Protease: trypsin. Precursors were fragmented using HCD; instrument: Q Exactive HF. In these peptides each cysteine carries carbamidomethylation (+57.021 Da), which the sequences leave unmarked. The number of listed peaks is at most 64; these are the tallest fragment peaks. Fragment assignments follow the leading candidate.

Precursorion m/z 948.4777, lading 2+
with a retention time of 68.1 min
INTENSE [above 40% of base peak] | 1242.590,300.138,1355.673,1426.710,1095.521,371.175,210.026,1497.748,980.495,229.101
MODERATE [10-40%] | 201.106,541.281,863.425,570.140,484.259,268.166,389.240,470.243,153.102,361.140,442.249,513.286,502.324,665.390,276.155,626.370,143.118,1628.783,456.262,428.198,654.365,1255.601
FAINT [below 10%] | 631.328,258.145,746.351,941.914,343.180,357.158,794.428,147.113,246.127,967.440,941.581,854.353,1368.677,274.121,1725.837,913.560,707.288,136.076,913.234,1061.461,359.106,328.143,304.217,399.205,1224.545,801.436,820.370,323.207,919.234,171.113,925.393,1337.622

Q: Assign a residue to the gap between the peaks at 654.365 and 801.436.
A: The gap comes to 147.071. The residue that fits is phenylalanine (F), residue mass 147.068.

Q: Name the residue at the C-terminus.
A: It is lysine (K).

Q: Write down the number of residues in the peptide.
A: The peptide is 17 residues long.

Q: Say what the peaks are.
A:
m/z 147.11: y1 +K
m/z 276.16: y2 +E
m/z 389.24: y3 +L
m/z 502.32: y4 +L
m/z 665.39: y5 +Y
m/z 794.43: y6 +E
m/z 980.50: y8 +GE
m/z 1095.52: y9 +D
m/z 1242.59: y10 +F
m/z 1355.67: y11 +L
m/z 1426.71: y12 +A
m/z 1497.75: y13 +A
m/z 1628.78: y14 +M
m/z 1725.84: y15 +P
m/z 863.43: y15^2+
m/z 171.11: b2 +GL
m/z 268.17: b3 +P
m/z 399.21: b4 +M
m/z 470.24: b5 +A
m/z 541.28: b6 +A
m/z 654.37: b7 +L
m/z 801.44: b8 +F
m/z 258.15: y2-H2O
m/z 153.10: b2-H2O
m/z 143.12: a2
m/z 442.25: a5
m/z 513.29: a6
m/z 626.37: a7
m/z 201.11: PM-CO internal
m/z 229.10: PM internal
m/z 274.12: MAA internal
m/z 300.14: PMA internal
m/z 371.18: PMAA internal
m/z 484.26: PMAAL internal
m/z 631.33: PMAALF internal
m/z 136.08: imm(Y)

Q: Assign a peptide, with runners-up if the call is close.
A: {"GLPMAALFDGEEYLLEK": "very high, 99%"}

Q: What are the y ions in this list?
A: y1, y2, y3, y4, y5, y6, y8, y9, y10, y11, y12, y13, y14 and y15.

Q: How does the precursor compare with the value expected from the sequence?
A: The calculated m/z is 948.4766, so the error is +1.2 ppm.